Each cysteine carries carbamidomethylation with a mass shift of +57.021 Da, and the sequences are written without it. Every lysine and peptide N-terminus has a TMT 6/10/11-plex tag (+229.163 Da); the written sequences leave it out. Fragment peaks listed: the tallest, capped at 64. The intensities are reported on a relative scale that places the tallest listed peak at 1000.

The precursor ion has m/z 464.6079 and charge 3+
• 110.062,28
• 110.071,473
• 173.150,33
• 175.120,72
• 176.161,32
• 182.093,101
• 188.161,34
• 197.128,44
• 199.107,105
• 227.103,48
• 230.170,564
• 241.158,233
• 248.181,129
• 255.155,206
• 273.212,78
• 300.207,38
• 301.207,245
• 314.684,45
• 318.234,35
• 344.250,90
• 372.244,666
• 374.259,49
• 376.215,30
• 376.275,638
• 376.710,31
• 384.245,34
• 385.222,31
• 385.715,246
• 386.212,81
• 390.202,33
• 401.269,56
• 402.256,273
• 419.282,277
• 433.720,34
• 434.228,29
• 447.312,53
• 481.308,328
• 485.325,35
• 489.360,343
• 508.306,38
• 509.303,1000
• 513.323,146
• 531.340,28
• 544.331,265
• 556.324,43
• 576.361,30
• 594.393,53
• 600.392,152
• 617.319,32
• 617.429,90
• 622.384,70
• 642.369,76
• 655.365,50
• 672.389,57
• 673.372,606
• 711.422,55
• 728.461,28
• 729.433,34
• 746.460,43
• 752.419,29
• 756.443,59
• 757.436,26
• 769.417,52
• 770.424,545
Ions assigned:
110.071: imm H
199.107: internal PE-CO
227.103: internal PE
230.170: intact tag
255.155: b3(2+)
273.212: a1
301.207: b1
344.250: a2
372.244: b2
376.275: y1
376.710: y5-H2O(2+)
385.715: y5(2+)
447.312: y2
481.308: a3
509.303: b3
544.331: y3
594.393: a4
622.384: b4
655.365: y4-H2O
673.372: y4
752.419: y5-H2O
770.424: y5
Proposed sequence: AAHIPEN[-17.0265]AK
Confidence: 0.75

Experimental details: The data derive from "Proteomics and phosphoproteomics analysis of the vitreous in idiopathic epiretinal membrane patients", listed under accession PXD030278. Organism(s): Homo sapiens. The study characterizes the vitreous proteome and phosphoproteome of patients with idiopathic epiretinal membrane, compared with patients with idiopathic macular hole as controls, to find fibrosis-related biomarkers and therapeutic targets. Samples were TMT-labelled and pooled, with parallel reaction monitoring used for verification. Recorded for this sample: material: vitreous humor. Enzymatic digestion was performed using trypsin. Recorded with HCD fragmentation (instrument: Orbitrap Exploris 480).